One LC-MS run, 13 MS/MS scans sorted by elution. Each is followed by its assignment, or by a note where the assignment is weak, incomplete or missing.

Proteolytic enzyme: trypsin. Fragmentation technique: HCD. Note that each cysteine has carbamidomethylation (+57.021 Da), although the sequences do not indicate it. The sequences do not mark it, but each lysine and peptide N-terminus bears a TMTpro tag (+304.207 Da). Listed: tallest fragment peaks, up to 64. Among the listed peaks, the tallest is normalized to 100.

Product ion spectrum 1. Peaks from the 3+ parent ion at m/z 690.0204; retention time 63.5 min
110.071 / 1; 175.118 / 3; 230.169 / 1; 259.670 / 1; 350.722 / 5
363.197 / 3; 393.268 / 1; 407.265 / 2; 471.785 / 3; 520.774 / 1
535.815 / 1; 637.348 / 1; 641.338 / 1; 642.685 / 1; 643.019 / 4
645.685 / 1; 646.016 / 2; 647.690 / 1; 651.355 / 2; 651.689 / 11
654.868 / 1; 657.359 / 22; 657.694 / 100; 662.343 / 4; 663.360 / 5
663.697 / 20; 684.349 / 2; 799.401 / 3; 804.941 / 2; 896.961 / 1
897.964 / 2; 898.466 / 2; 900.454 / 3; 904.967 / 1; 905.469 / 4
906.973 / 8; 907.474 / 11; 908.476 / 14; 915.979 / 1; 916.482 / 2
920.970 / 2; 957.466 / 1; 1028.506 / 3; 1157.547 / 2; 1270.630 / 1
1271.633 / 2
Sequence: GRLS[+79.9663]LEQTHGLETSR
Match confidence: good, 95%
Close rivals: n/a
Theoretical neutral mass: 2067.0435 Da
Matched intensity: 24%
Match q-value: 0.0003
Order not fixed by the main ion series: G1-R2, L3-S4, G10-E12, T13-S14
Ion assignments: 657.359 -> p-H3PO4+++; 350.722 -> b(4)-H3PO4++; 662.343 -> y(6); 799.401 -> y(7); 175.118 -> y(1); 900.454 -> y(8); 363.197 -> y(3); 1028.506 -> y(9); 471.785 -> b(6)-H3PO4++; 684.349 -> p-NH3+++; 1271.633 -> y(11) iso1; 407.265 -> b(5)-H3PO4++; 1157.547 -> y(10); 259.670 -> b(2)++; 110.071 -> imm H; 1270.630 -> y(11); 535.815 -> b(7)-H3PO4++; 654.868 -> b(9)-H3PO4++; 520.774 -> b(6)++

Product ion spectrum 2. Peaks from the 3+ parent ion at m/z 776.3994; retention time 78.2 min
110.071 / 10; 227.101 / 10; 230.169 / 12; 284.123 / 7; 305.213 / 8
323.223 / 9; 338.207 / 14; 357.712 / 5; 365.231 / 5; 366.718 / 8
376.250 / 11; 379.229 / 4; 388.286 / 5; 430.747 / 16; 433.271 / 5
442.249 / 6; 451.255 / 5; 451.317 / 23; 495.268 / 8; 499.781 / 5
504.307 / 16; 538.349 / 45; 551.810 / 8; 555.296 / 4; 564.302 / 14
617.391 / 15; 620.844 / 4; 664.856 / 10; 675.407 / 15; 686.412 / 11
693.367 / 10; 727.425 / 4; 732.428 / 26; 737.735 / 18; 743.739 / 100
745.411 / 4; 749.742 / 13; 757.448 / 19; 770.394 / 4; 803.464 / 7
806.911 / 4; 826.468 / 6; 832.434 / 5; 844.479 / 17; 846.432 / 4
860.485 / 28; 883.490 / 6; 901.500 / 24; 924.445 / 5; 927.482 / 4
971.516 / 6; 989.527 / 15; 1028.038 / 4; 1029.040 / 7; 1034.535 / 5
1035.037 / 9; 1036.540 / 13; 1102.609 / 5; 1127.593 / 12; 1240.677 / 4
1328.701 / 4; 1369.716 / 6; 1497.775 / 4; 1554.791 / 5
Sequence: AGAIS[+79.9663]ASGPELEGAGHSK
Match confidence: good, 95%
Close rivals: n/a
Theoretical neutral mass: 2326.1815 Da
Matched intensity: 77%
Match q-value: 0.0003
Order not fixed by the main ion series: S5-S7, P9-E10
Ion assignments: 743.739 -> p-H3PO4+++; 538.349 -> y(2); 860.485 -> y(6); 732.428 -> y(4); 901.500 -> b(8)-H3PO4; 451.317 -> y(1); 757.448 -> b(6)-H3PO4; 844.479 -> b(7)-H3PO4; 430.747 -> y(6)++; 504.307 -> b(3); 617.391 -> b(4); 989.527 -> y(7); 675.407 -> y(3); 338.207 -> y(3)++; 1127.593 -> b(10)-H3PO4; 686.412 -> b(5)-H3PO4; 376.250 -> b(1); 664.856 -> y(10)++; 110.071 -> imm H; 227.101 -> internal PE; 693.367 -> y(11)++; 305.213 -> whole tag; 366.718 -> y(4)++; 551.810 -> y(8)++; 495.268 -> y(7)++; 803.464 -> y(5); 284.123 -> internal GPE; 1369.716 -> b(12)-H3PO4; 971.516 -> y(7)-H2O; 433.271 -> b(2); 924.445 -> b(7)-H2O; 1102.609 -> y(8); 1554.791 -> b(15)-H3PO4; 357.712 -> y(4)-H2O++; 1497.775 -> b(14)-H3PO4; 770.394 -> p-H2O+++; 806.911 -> y(14)-H3PO4++; 846.432 -> b(16)-H3PO4++; 1240.677 -> b(11)-H3PO4; 1328.701 -> y(10); 927.482 -> y(17)-H3PO4++

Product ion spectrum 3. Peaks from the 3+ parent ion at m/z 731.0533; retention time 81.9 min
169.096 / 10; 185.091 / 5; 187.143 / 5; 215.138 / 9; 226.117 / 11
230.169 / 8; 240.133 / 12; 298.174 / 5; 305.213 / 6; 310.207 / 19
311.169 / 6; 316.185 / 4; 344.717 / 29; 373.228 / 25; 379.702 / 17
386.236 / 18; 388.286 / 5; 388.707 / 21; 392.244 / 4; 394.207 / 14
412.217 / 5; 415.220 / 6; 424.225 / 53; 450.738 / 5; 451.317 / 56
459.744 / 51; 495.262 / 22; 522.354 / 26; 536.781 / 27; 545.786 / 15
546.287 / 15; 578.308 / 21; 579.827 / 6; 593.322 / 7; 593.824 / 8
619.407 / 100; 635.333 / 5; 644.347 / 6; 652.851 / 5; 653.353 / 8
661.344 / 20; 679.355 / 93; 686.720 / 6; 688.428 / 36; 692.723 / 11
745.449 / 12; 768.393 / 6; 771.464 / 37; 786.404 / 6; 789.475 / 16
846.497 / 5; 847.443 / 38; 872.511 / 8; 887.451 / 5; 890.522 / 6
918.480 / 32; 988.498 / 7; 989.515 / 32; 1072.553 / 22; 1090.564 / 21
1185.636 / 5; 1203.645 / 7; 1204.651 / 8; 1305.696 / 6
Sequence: SGETPAAATLTTS[+79.9663]PAK
Match confidence: firm, 99%
Close rivals: n/a
Theoretical neutral mass: 2190.1430 Da
Matched intensity: 60%
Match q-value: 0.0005
Order not fixed by the main ion series: G2-E3, P5-A6
Ion assignments: 619.407 -> y(3); 679.355 -> b(4); 451.317 -> y(1); 847.443 -> b(6); 688.428 -> y(4)-H3PO4; 918.480 -> b(7); 989.515 -> b(8); 344.717 -> y(4)-H3PO4++; 522.354 -> y(2); 1072.553 -> b(9)-H2O; 1090.564 -> b(9); 578.308 -> b(3); 661.344 -> b(4)-H2O; 310.207 -> y(3)++; 789.475 -> y(5)-H3PO4; 240.133 -> internal PAA; 169.096 -> internal PA; 215.138 -> internal TL; 1204.651 -> b(10) iso1; 1203.645 -> b(10); 988.498 -> y(6); 305.213 -> whole tag; 890.522 -> y(6)-H3PO4; 786.404 -> y(4); 311.169 -> internal PAAA; 768.393 -> y(4)-H2O; 1185.636 -> b(10)-H2O; 298.174 -> internal TLT-H2O; 412.217 -> internal PAAAT; 887.451 -> y(5); 187.143 -> internal TL-CO; 316.185 -> internal TLT; 392.244 -> b(1)

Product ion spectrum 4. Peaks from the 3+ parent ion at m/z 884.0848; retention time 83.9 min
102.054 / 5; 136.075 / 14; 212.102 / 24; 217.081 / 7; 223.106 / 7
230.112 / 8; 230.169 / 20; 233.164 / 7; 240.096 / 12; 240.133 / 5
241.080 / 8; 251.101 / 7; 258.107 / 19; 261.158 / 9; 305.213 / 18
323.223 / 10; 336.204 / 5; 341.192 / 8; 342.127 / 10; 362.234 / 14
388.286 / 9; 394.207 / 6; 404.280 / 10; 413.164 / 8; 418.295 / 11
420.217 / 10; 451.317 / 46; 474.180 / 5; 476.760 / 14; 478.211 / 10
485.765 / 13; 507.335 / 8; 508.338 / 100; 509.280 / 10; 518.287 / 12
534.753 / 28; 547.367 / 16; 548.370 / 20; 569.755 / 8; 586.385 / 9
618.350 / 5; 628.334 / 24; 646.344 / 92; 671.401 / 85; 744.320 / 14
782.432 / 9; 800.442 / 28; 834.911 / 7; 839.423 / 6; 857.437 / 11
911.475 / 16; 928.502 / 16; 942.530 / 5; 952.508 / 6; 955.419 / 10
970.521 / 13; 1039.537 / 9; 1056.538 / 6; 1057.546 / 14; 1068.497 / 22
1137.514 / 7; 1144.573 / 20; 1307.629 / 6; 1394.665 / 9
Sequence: GSS[+79.9663]QPNLSTSYSEQEYGK
Match confidence: fair, 75%
Close rivals: GS[+79.9663]SQPNLSTSYSEQEYGK [speculative, 25%]
Ion assignments (top candidate): 508.338 -> y(2); 646.344 -> b(4)-H3PO4; 671.401 -> y(3); 451.317 -> y(1); 800.442 -> y(4); 212.102 -> internal PN; 1068.497 -> b(7); 1144.573 -> y(7); 258.107 -> internal EQ; 305.213 -> whole tag; 911.475 -> y(5)-NH3; 928.502 -> y(5); 136.075 -> imm Y; 744.320 -> b(4); 362.234 -> b(1); 1057.546 -> y(6); 970.521 -> b(7)-H3PO4; 518.287 -> b(3)-H3PO4; 240.096 -> internal EQ-H2O; 857.437 -> b(6)-H3PO4; 955.419 -> b(6); 1394.665 -> y(9); 782.432 -> y(4)-H2O; 1039.537 -> y(6)-H2O; 230.112 -> internal EQ-CO; 223.106 -> internal SY-CO; 1137.514 -> b(8)-H2O; 251.101 -> internal SY; 217.081 -> internal SE; 1307.629 -> y(8); 102.054 -> imm E; 474.180 -> internal SEQE; 336.204 -> y(3)++

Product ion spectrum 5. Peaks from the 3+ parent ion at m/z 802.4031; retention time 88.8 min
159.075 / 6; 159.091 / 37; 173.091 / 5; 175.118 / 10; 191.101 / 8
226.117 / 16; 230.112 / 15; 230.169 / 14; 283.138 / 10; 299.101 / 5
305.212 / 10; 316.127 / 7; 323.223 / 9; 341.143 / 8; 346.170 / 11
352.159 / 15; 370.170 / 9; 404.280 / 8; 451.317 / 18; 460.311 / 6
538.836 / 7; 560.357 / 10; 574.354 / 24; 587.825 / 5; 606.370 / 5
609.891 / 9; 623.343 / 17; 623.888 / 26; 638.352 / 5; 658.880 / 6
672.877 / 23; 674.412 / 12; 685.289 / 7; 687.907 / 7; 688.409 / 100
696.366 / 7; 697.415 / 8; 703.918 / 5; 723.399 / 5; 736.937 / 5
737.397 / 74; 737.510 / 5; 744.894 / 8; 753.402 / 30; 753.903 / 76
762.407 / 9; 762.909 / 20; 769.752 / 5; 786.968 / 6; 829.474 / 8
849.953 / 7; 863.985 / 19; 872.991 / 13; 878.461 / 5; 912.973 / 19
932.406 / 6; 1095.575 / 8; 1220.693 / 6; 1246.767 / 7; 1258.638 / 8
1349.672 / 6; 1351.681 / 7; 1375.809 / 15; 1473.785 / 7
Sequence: KVS[+79.9663]NGAVEPQGSWEGTA
Match confidence: good, 95%
Close rivals: n/a
Theoretical neutral mass: 2404.1921 Da
Matched intensity: 56%
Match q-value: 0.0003
Order not fixed by the main ion series: V2-G5, P9-Q10, S12-G15, T16-A17
Ion assignments: 688.409 -> b(8)-H3PO4++; 737.397 -> b(8)++; 159.091 -> imm W; 623.888 -> b(7)-H3PO4++; 574.354 -> b(6)-H3PO4++; 672.877 -> b(7)++; 912.973 -> b(12)-H2O++; 623.343 -> b(6)++; 226.117 -> internal PQ; 1375.809 -> b(8)-H3PO4; 230.112 -> y(3)-H2O; 872.991 -> b(12)-H3PO4++; 305.212 -> whole tag; 283.138 -> internal PQG; 370.170 -> internal PQGS; 829.474 -> b(11)-H3PO4++; 191.101 -> y(2); 685.289 -> internal PQGSWE; 538.836 -> b(5)-H3PO4++; 849.953 -> b(10)++; 1473.785 -> b(8); 316.127 -> internal WE; 1246.767 -> b(7)-H3PO4; 159.075 -> internal GT; 932.406 -> y(9); 736.937 -> b(9)-H3PO4++; 737.510 -> b(1); 587.825 -> b(5)++; 878.461 -> b(11)++; 173.091 -> y(2)-H2O

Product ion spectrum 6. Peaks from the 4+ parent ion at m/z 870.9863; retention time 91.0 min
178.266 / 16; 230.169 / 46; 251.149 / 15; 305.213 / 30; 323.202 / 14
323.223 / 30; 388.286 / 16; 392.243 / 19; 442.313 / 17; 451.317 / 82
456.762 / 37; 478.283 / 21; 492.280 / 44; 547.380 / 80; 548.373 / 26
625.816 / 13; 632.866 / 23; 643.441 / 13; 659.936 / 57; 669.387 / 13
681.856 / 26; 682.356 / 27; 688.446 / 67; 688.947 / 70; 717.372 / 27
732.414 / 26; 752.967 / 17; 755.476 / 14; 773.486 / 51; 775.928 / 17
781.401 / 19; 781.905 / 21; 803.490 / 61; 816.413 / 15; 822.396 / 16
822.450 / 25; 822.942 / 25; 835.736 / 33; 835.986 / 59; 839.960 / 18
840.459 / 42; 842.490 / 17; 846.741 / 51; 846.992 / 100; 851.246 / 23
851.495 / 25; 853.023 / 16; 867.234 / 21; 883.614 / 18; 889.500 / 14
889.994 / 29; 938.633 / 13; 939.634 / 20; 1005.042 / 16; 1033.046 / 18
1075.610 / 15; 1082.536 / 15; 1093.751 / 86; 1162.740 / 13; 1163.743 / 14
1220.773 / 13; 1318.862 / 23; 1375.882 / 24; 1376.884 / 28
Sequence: SPRPTS[+79.9663]APAIAQSQVTEGPGAPIKK
Match confidence: fair, 80%
Close rivals: SPRPT[+79.9663]SAPAIAQSQVTEGPGAPIKK [speculative, 15%]
Ion assignments (top candidate): 1093.751 -> y(4); 451.317 -> y(1); 547.380 -> y(4)++; 688.947 -> y(8)++ iso1; 688.446 -> y(8)++; 803.490 -> y(10)++; 659.936 -> y(7)++; 492.280 -> b(7)-H3PO4++; 456.762 -> b(6)-H3PO4++; 305.213 -> whole tag; 1376.884 -> y(8) iso1; 717.372 -> b(11)++; 682.356 -> b(10)++ iso1; 681.856 -> b(10)++; 732.414 -> b(12)-H3PO4++; 1375.882 -> y(8); 632.866 -> b(10)-H3PO4++; 1318.862 -> y(7); 781.905 -> b(12)++ iso1; 392.243 -> b(1); 781.401 -> b(12)++; 839.960 -> b(14)-H3PO4++; 1033.046 -> b(18)-H3PO4++; 883.614 -> y(2); 442.313 -> y(2)++; 775.928 -> b(13)-H3PO4++; 752.967 -> y(9)++; 853.023 -> y(11)++; 323.202 -> b(3)++; 889.500 -> b(15)-H3PO4++; 643.441 -> internal PIK

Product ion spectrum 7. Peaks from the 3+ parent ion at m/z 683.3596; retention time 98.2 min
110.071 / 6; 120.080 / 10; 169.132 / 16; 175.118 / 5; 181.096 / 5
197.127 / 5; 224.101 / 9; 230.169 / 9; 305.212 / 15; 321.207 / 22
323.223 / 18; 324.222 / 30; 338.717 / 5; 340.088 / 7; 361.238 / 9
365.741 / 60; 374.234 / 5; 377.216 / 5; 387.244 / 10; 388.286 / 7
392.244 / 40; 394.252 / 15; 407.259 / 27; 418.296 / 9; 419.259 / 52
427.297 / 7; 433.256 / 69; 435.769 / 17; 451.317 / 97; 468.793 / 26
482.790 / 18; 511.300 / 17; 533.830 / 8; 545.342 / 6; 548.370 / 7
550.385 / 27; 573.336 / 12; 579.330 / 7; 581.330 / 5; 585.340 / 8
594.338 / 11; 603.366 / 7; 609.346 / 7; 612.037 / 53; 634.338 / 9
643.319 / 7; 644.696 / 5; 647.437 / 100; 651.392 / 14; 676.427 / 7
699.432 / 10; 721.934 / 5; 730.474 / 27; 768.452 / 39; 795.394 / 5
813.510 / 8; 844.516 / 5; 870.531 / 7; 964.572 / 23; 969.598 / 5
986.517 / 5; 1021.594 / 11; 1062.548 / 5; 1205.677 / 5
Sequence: SPPLS[+79.9663]PVGTT[+79.9663]PVK
Match confidence: firm, 98%
Close rivals: n/a
Theoretical neutral mass: 2047.0653 Da
Matched intensity: 46%
Order not fixed by the main ion series: P2-L4, S5-V7, G8-T10
Ion assignments: 647.437 -> y(3); 451.317 -> y(1); 365.741 -> y(4)-H3PO4++; 392.244 -> b(1); 768.452 -> b(5)-H3PO4; 324.222 -> y(3)++; 550.385 -> y(2); 730.474 -> y(4)-H3PO4; 964.572 -> b(7)-H3PO4; 169.132 -> internal PV-CO; 305.212 -> whole tag; 1021.594 -> b(8)-H3PO4; 699.432 -> b(4); 340.088 -> internal GTT[+79.9663]; 1062.548 -> b(7); 986.517 -> y(6); 197.127 -> internal PV

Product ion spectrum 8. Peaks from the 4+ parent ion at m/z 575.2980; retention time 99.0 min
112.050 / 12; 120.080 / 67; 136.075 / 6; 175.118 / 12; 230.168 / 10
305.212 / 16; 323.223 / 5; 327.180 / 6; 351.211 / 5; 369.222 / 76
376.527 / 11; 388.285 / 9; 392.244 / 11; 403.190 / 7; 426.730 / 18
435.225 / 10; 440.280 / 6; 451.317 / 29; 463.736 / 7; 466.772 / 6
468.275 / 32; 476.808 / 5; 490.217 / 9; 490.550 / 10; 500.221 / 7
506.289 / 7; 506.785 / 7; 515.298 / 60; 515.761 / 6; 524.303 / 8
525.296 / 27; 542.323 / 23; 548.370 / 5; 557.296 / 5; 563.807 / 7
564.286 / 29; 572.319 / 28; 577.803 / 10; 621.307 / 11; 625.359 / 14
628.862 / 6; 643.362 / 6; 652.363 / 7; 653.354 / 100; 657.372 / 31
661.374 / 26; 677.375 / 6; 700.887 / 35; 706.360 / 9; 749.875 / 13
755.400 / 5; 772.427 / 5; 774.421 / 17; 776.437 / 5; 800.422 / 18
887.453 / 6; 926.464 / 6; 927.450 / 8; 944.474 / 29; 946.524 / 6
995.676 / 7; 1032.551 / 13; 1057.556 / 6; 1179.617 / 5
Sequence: YGQFSGLNPGGRPIT[+79.9663]PPR
Match confidence: good, 95%
Close rivals: n/a
Theoretical neutral mass: 2297.1643 Da
Matched intensity: 69%
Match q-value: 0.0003
Order not fixed by the main ion series: G10-T15
Ion assignments: 653.354 -> b(3); 369.222 -> y(3); 120.080 -> imm F; 515.298 -> y(10)-H3PO4++; 700.887 -> y(14)-H3PO4++; 468.275 -> b(1); 657.372 -> y(13)-H3PO4++; 564.286 -> y(10)++; 944.474 -> b(6); 572.319 -> y(11)-H3PO4++; 525.296 -> b(2); 800.422 -> b(4); 774.421 -> y(15)-H3PO4++; 305.212 -> whole tag; 625.359 -> a(3); 749.875 -> y(14)++; 175.118 -> y(1); 621.307 -> y(11)++; 376.527 -> y(10)+++; 706.360 -> y(13)++; 927.450 -> b(6)-NH3; 887.453 -> b(5); 466.772 -> y(9)-H3PO4++; 440.280 -> a(1); 515.761 -> y(9)++; 136.075 -> imm Y; 628.862 -> y(12)-H3PO4++; 926.464 -> b(6)-H2O; 1057.556 -> b(7); 772.427 -> a(4); 351.211 -> y(3)-H2O

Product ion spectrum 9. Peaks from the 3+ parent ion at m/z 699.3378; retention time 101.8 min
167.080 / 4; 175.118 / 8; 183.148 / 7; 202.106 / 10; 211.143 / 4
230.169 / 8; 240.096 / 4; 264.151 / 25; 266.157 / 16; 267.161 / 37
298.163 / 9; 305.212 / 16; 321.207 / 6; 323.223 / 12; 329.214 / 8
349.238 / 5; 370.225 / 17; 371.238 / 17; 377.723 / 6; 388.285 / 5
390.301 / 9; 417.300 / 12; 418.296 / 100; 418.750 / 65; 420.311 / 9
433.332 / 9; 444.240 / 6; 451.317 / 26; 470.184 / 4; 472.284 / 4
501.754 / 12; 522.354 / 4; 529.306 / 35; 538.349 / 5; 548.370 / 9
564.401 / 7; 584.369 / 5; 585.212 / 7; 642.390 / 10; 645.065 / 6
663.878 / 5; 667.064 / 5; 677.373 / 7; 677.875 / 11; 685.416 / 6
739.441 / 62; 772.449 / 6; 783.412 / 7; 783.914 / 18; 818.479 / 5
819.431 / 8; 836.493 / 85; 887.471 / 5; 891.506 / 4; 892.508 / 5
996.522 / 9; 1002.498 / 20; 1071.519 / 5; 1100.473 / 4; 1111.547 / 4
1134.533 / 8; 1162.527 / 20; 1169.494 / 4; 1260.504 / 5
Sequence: LPS[+79.9663]TSDDCPPIGTPVR
Match confidence: tentative, 60%
Close rivals: LPSTS[+79.9663]DDCPPIGTPVR [speculative, 20%]; LPST[+79.9663]SDDCPPIGTPVR [speculative, 15%]
Ion assignments (top candidate): 418.296 -> b(1); 836.493 -> y(8); 418.750 -> y(8)++; 739.441 -> y(7); 529.306 -> y(5); 1002.498 -> b(7)-H3PO4; 1162.527 -> b(8)-H3PO4; 370.225 -> y(7)++; 371.238 -> y(3); 305.212 -> whole tag; 642.390 -> y(6); 390.301 -> a(1); 996.522 -> y(9); 175.118 -> y(1); 183.148 -> internal PI-CO; 772.449 -> b(5)-H3PO4; 685.416 -> b(4)-H3PO4; 1260.504 -> b(8); 887.471 -> b(6)-H3PO4; 584.369 -> b(3)-H3PO4; 818.479 -> y(8)-H2O; 1111.547 -> y(10); 472.284 -> y(4); 1100.473 -> b(7); 211.143 -> internal PI

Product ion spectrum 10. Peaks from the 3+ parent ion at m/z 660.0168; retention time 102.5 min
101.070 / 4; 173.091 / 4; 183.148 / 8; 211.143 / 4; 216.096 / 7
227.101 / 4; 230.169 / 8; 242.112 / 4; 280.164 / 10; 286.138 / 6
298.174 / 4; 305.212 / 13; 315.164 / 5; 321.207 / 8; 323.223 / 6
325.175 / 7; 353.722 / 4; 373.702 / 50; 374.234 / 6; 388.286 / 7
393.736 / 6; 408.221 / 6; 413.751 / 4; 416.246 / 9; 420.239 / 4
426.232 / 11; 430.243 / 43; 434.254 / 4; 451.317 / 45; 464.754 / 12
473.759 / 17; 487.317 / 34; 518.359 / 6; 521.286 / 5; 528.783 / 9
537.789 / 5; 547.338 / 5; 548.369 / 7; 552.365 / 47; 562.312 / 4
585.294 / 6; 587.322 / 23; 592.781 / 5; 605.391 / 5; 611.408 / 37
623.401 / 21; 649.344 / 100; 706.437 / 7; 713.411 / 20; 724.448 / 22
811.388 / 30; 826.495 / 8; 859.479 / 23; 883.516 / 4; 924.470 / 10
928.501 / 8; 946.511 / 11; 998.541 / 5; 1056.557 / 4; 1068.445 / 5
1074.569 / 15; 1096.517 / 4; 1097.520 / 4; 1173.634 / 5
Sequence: S[+79.9663]LPELGDSATATK
Match confidence: firm, 98%
Close rivals: n/a
Theoretical neutral mass: 1977.0317 Da
Matched intensity: 35%
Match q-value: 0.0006
Order not fixed by the main ion series: S1-L2, P3-E4, G6-D7, S8-A9
Ion assignments: 552.365 -> y(2); 451.317 -> y(1); 487.317 -> b(2)-H3PO4; 811.388 -> b(4); 724.448 -> y(4); 623.401 -> y(3); 713.411 -> b(4)-H3PO4; 305.212 -> whole tag; 924.470 -> b(5); 826.495 -> b(5)-H3PO4; 706.437 -> y(4)-H2O; 286.138 -> internal LGD; 585.294 -> b(2); 605.391 -> y(3)-H2O; 998.541 -> b(7)-H3PO4; 1097.520 -> b(7) iso1; 883.516 -> b(6)-H3PO4; 1096.517 -> b(7); 353.722 -> y(4)-H2O++

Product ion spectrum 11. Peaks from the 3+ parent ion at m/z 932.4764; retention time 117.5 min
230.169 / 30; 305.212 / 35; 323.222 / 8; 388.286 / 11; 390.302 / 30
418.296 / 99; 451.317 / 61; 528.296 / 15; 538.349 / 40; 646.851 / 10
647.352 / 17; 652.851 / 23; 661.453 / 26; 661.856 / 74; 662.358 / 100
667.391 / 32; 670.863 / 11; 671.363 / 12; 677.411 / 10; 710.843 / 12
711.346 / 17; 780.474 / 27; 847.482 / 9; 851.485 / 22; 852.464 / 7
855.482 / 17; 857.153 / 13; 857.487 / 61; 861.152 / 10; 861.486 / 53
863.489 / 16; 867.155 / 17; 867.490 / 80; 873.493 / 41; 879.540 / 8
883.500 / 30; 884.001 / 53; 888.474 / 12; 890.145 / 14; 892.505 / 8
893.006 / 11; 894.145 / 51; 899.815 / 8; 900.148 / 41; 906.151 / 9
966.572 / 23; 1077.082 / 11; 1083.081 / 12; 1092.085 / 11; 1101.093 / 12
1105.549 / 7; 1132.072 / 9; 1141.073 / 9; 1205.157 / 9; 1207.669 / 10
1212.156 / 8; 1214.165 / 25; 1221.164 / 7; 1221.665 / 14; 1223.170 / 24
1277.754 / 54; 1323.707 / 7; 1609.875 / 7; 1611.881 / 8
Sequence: LPNNS[+79.9663]SRPST[+79.9663]PTISVLESK
Match confidence: tentative, 40%
Close rivals: LPNNSS[+79.9663]RPST[+79.9663]PTISVLESK [speculative, 25%]; LPNNS[+79.9663]SRPS[+79.9663]TPTISVLESK [speculative, 15%]; LPNNSS[+79.9663]RPS[+79.9663]TPTISVLESK [speculative, 10%]
Ion assignments (top candidate): 418.296 -> b(1); 451.317 -> y(1); 1277.754 -> y(9); 538.349 -> y(2); 305.212 -> whole tag; 667.391 -> y(3); 390.302 -> a(1); 780.474 -> y(4); 966.572 -> y(6); 711.346 -> b(10)-H3PO4++ iso1; 528.296 -> b(7)-H3PO4++; 710.843 -> b(10)-H3PO4++; 899.815 -> p-H3PO4+++; 879.540 -> y(5)

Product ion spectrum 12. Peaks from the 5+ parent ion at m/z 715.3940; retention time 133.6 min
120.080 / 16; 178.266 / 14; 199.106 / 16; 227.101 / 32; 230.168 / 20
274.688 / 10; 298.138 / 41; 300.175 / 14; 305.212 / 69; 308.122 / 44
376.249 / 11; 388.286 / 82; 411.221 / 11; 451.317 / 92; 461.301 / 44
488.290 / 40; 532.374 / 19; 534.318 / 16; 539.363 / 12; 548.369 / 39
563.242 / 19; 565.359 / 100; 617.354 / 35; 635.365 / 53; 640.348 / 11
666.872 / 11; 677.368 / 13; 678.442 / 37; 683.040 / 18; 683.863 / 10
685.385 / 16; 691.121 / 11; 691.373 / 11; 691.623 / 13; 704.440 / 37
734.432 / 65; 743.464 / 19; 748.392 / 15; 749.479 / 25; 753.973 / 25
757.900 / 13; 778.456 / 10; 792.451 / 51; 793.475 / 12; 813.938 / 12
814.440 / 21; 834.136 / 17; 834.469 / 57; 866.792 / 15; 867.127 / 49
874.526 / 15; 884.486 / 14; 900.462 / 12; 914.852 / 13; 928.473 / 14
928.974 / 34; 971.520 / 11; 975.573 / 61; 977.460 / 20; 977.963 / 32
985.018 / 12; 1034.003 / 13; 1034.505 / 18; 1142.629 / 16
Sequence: AGTTVPES[+79.9663]IHSFIGDGLVKPEALNK
Match confidence: good, 90%
Close rivals: n/a
Theoretical neutral mass: 3571.9473 Da
Matched intensity: 58%
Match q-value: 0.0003
Order not fixed by the main ion series: G2-T3, P6-I9, H10-G16, P20-E21
Ion assignments: 565.359 -> y(2); 451.317 -> y(1); 305.212 -> whole tag; 734.432 -> b(5); 975.573 -> y(6); 635.365 -> b(4); 298.138 -> internal PEA; 488.290 -> y(6)++; 704.440 -> y(7)++; 678.442 -> y(3); 617.354 -> b(4)-H2O; 227.101 -> internal PE; 977.963 -> b(16)++ iso1; 749.479 -> y(4); 753.973 -> y(8)++; 814.440 -> b(13)-H3PO4++ iso1; 977.460 -> b(16)++; 532.374 -> internal VK; 1034.505 -> b(17)++ iso1; 534.318 -> b(3); 120.080 -> imm F; 1142.629 -> b(9)-H3PO4; 199.106 -> internal PE-CO; 866.792 -> b(19)+++; 928.473 -> b(16)-H3PO4++; 1034.003 -> b(17)++; 985.018 -> b(17)-H3PO4++; 813.938 -> b(13)-H3PO4++; 640.348 -> b(10)-H3PO4++; 376.249 -> b(1); 411.221 -> internal PEAL; 683.863 -> b(11)-H3PO4++; 778.456 -> y(16)+++

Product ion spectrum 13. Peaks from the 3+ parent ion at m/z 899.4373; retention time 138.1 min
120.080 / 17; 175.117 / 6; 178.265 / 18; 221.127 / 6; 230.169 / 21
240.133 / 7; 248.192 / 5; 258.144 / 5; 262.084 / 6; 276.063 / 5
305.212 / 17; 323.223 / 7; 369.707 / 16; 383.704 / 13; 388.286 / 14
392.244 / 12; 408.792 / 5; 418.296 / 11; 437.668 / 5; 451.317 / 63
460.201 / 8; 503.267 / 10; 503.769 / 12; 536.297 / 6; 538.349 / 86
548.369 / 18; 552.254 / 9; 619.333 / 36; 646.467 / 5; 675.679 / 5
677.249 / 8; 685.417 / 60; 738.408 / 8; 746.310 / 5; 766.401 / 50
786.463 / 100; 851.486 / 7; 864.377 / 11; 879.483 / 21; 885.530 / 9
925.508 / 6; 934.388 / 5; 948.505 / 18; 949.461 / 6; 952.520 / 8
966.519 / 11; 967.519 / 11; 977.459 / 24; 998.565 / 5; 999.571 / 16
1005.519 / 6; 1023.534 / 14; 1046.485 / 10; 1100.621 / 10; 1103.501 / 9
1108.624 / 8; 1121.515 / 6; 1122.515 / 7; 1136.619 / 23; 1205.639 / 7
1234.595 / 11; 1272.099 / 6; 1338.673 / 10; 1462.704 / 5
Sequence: SSGT[+79.9663]FLSGLSDCTNVTFSK
Match confidence: good, 95%
Close rivals: n/a
Theoretical neutral mass: 2695.3061 Da
Matched intensity: 70%
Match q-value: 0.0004
Order not fixed by the main ion series: S2-G3, T4-F5, S7-G8, S10-C12
Ion assignments: 786.463 -> y(4); 538.349 -> y(2); 451.317 -> y(1); 685.417 -> y(3); 766.401 -> b(5)-H3PO4; 619.333 -> b(4)-H3PO4; 977.459 -> b(6); 1136.619 -> b(9)-H3PO4; 879.483 -> b(6)-H3PO4; 120.080 -> imm F; 305.212 -> whole tag; 999.571 -> y(6); 1023.534 -> b(8)-H3PO4; 392.244 -> b(1); 1234.595 -> b(9); 967.519 -> b(7)-H3PO4 iso1; 966.519 -> b(7)-H3PO4; 864.377 -> b(5); 1046.485 -> b(7)-H2O; 1338.673 -> b(11)-H3PO4; 1100.621 -> y(7); 885.530 -> y(5); 1103.501 -> b(8)-H2O; 1122.515 -> b(8) iso1; 240.133 -> internal LSG-H2O; 949.461 -> a(6); 536.297 -> b(3); 1121.515 -> b(8); 262.084 -> internal CT; 258.144 -> internal LSG; 276.063 -> internal DC; 1462.704 -> y(10)